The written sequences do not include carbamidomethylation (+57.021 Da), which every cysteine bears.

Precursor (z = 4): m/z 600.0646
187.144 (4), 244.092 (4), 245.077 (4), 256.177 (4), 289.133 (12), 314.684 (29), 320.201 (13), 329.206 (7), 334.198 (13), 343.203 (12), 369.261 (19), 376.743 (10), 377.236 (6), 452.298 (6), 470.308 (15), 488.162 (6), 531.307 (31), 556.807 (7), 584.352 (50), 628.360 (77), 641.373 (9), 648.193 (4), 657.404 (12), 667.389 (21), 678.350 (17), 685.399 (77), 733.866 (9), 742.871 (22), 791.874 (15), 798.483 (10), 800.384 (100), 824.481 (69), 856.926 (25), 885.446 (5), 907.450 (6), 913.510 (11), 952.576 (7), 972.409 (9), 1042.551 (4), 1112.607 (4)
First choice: RVITNTLDENECKPVPPMKR - 0.99
Mods: only the fixed ones
Error: -0.5 ppm
Intensity explained: 92%
From protein: Succinate dehydrogenase [ubiquinone] flavoprotein subunit, mitochondrial (CTHT_0057970, G0SCP6)
Protein positions: 628-647
Species: Chaetomium thermophilum
Labelled peaks:
800.384: y13(2+)
685.399: b6
628.360: y5
824.481: y7
584.352: b5
531.307: y4
314.684: y5(2+)
856.926: y14(2+)
742.871: y12(2+)
667.389: b6-H2O
369.261: b3
678.350: y11(2+)
470.308: b4
791.874: y13-NH3(2+)
334.198: b6-H2O(2+)
289.133: int. CK
343.203: b6(2+)
657.404: a6
913.510: b8
798.483: b7
733.866: y12-H2O(2+)
952.576: y8
556.807: y9(2+)
907.450: y15(2+)
452.298: b4-H2O
488.162: int. DENE
885.446: b15(2+)
245.077: int. DE
256.177: b2
1112.607: y9
1042.551: b9
244.092: int. EN

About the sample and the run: The sample was taken from Thermochaetoides thermophila. Recorded for this sample: material: purified mitochondrial complex I. For digestion, trypsin was used. Setup: Orbitrap Fusion Lumos, HCD.